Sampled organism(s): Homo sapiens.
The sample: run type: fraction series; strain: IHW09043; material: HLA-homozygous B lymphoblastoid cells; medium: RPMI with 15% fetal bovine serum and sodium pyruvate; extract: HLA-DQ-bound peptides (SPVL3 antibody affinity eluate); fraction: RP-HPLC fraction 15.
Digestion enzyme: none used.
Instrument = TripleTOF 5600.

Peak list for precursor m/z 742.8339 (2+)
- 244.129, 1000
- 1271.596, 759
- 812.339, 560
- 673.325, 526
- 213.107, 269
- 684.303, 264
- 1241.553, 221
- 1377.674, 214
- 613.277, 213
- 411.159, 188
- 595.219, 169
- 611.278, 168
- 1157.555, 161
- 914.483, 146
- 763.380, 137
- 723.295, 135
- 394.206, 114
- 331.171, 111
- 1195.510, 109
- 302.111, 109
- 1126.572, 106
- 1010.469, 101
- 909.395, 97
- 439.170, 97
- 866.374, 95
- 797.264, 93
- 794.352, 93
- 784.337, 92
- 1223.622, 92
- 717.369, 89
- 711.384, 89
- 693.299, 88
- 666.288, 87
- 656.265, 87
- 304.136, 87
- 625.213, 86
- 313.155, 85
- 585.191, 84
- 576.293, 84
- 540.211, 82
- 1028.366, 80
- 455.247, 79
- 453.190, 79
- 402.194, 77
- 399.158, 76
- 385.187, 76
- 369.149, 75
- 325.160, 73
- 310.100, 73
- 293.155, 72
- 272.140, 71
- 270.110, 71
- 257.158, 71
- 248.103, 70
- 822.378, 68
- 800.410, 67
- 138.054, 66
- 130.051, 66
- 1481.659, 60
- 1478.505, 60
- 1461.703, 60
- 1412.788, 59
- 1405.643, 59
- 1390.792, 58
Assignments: y2 (244.129) | b9 (812.339) | y7 (673.325) | b7 (684.303) | b14 (1241.553) | b6 (613.277) | b6-H2O (595.219) | y13 (1157.555) | b8-H2O (723.295) | y3 (331.171) | b11 (1010.469) | b10 (909.395) | b9-H2O (794.352) | y9-NH3 (784.337) | b7-H2O (666.288) | y7-NH3 (656.265) | y3-H2O (313.155) | y6 (576.293) | int(PDEG) (399.158) | b3-H2O (310.100) | y1-NH3 (130.051)
Candidate: DPDEGVAGAPTGSSPQ
Conf.: strong, 90%
Matched intensity: 48% | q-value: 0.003 | Protein's organism: Homo sapiens | Order taken from the database: D1-D3, E4-V6, G8-A9, G12-S13, P15-Q16